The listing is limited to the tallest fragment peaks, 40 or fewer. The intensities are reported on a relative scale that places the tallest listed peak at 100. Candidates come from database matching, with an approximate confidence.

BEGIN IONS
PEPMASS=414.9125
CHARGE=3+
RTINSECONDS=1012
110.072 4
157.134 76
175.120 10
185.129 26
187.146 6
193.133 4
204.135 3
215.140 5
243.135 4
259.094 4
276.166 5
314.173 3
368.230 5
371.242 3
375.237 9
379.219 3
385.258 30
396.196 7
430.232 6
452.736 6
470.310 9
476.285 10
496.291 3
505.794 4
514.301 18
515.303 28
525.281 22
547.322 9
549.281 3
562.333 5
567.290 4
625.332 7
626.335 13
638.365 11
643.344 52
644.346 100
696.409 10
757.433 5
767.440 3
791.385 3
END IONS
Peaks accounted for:
175.120 y1 +R
276.166 y2 +T
375.237 y3 +V
476.285 y4 +T
547.322 y5 +A
215.140 b2 +TL
371.242 b3 +R
470.310 b4 +V
696.409 b6 +PE
767.440 b7 +A
505.794 y9-H2O++
562.333 y10-H2O++
187.146 a2
Proposed sequence: TLRVPEATVTR
Assignment confidence: almost certain, 99%
Modifications: none
Chemical formula: C53H95N17O17
Calculated monoisotopic mass: 1241.7092 Da
Bonds covered: 8 of 10
Residues whose order the peaks leave open: T1-L2, P5-E6
Likely co-fragmented peptide: ALEEPLR (2+, m/z 414.24): b2 185.129, b3 314.173, y3 385.258, y4 514.301, y5 643.344

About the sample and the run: Species sampled: Desulfofundulus sp. TPOSR. Recorded for this sample: strain: TPOSR (DSM 110707); genome: GCF_011393055.1; material: cells; treatment: lactate (20 mM) as electron donor; time: mid-exponential phase. Digested with trypsin. Peptides were fragmented with HCD and the spectra were recorded on Orbitrap Exploris 480.